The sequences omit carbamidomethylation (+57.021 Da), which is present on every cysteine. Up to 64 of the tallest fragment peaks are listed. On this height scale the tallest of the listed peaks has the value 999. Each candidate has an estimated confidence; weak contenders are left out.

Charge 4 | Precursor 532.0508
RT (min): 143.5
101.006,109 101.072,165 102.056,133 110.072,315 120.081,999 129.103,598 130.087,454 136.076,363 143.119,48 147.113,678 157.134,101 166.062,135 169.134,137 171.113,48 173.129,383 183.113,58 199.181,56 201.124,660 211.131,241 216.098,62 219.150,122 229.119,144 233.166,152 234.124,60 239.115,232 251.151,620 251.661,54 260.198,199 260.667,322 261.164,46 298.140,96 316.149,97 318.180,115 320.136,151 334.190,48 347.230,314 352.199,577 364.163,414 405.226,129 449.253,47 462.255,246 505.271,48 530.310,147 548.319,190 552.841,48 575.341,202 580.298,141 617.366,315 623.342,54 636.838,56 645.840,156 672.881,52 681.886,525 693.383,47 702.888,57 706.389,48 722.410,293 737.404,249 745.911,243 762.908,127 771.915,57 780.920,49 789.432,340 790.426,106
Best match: IHTPVSQEERLIFLDSIK
Match probability: 0.99
Modified residues: none; Monoisotopic mass: 2124.1579 Da; Precursor mass error: +7.6 ppm; Intensity explained: 76%; Source protein: A-kinase anchor protein 9 (AKAP9, Q99996); Residues: 793-810; Protein's organism: Homo sapiens
Peak labels: Imm-Q (101.072); Imm-E (102.056); Imm-H (110.072); Imm-F (120.081); y(1)-H2O (129.103); y(1)-NH3 (130.087); y(1) (147.113); internal-SI-CO (173.129); internal-SI-H2O (183.113); internal-SI (201.124); internal-SQ (216.098); internal-LD (229.119); internal-HT (239.115); b(2) (251.151); y(2) (260.198); internal-LDS-H2O (298.140); internal-LDS (316.149); b(6)++ (318.180); b(3)-H2O (334.190); y(3) (347.230); b(3) (352.199); b(4) (449.253); y(4) (462.255); b(5)-H2O (530.310); b(5) (548.319); y(9)++ (552.841); y(5) (575.341); b(10)-H2O++ (580.298); y(10)++ (617.366); b(11)-H2O++ (636.838); b(11)++ (645.840); y(11)-H2O++ (672.881); y(11)++ (681.886); b(12)-H2O++ (693.383); y(6) (722.410); y(12)-NH3++ (737.404); y(12)++ (745.911); y(13)-NH3++ (780.920); y(13)++ (789.432)

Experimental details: The sample is from Homo sapiens. The sample: method: Q Exactive, LC-MS/MS. Cleavage enzyme: trypsin. Fragmentation used: HCD.